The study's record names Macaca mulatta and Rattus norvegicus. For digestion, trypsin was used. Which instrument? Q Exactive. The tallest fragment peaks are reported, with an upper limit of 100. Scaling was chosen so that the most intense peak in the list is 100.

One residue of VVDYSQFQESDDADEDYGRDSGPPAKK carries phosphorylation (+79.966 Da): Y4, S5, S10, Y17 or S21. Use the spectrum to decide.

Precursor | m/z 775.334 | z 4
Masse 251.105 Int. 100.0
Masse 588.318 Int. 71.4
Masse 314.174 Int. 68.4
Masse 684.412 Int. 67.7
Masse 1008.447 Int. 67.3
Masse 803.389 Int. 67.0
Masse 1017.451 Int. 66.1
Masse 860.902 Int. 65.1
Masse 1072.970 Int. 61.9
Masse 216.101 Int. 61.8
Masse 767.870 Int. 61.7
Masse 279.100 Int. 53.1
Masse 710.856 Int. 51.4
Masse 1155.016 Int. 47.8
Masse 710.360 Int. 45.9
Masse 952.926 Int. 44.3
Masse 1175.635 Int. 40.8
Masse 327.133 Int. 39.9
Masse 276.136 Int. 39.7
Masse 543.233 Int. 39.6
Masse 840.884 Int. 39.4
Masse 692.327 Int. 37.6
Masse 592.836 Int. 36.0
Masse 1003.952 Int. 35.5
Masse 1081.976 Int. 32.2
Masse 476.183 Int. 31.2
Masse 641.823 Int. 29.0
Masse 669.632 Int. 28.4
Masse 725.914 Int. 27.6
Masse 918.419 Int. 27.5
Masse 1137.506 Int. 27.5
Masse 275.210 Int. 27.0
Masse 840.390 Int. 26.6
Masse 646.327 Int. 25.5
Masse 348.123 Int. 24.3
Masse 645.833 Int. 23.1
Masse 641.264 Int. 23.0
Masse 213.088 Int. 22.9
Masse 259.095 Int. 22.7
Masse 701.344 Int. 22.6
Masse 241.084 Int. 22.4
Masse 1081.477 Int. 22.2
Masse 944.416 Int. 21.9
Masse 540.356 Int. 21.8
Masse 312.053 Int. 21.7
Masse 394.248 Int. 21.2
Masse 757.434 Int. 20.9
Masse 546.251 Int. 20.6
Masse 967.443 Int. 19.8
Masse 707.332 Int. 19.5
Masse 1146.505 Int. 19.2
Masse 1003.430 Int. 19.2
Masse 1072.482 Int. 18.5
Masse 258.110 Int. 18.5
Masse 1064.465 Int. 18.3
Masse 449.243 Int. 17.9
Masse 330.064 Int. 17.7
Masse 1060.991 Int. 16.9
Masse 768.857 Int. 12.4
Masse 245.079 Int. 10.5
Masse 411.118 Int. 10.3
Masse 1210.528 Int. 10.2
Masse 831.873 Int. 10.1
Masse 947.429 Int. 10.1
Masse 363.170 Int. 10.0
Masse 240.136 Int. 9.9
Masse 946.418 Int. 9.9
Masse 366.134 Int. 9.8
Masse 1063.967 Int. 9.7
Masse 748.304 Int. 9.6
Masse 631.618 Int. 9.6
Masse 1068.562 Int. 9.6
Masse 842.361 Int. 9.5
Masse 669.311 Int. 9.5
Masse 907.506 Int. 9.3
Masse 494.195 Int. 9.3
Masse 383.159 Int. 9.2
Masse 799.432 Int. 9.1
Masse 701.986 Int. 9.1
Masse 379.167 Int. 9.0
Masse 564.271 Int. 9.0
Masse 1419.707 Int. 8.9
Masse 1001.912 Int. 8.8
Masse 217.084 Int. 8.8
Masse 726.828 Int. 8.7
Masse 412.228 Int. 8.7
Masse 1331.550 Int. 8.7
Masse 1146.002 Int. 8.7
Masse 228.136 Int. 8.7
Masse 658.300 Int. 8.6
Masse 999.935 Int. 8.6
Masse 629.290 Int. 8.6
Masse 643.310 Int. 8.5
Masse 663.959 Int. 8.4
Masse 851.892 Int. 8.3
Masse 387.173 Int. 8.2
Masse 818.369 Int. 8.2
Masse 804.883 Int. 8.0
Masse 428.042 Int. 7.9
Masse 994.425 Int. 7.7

The site is S10, that is, VVDYSQFQES(+79.97)DDADEDYGRDSGPPAKK. The ion evidence from b(5) at 564.271, b(6) at 692.327 and y(18)(2+) at 1001.912 matches a modified S10 and not a modification on S5. The fragment evidence, b(5) at 564.271, b(6) at 692.327 and y(18)(2+) at 1001.912, agrees with S10 but not with Y4. y(11)(2+) at 588.318, y(15)(2+) at 803.389 and y(16)(2+) at 860.902 will fit S10 but will not fit Y17.

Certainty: 90%
Annotated peaks:
275.21,y(2)
314.17,b(3)
348.12,DYS-H2O internal
363.17,SQF internal
366.13,DYS internal
379.17,YSQ internal
394.25,PPAK internal
494.20,DYSQ internal
540.36,y(5)
564.27,b(5)
588.32,y(11)(2+)
645.83,y(12)(2+)
684.41,y(7)
692.33,b(6)
701.34,y(13)-H2O(2+)
710.36,y(13)(2+)
710.86,y(13)(2+) M+1
767.87,y(14)(2+)
799.43,y(8)
803.39,y(15)(2+)
851.89,y(16)-H2O(2+)
860.90,y(16)(2+)
918.42,y(17)(2+)
952.93,y(18)-H3PO4(2+)
1001.91,y(18)(2+)
1017.45,y(19)-H3PO4(2+)
1081.48,y(20)-H3PO4(2+)
1081.98,y(20)-H3PO4(2+) M+1
1155.02,y(21)-H3PO4(2+)
1175.64,y(11)
1419.71,y(13)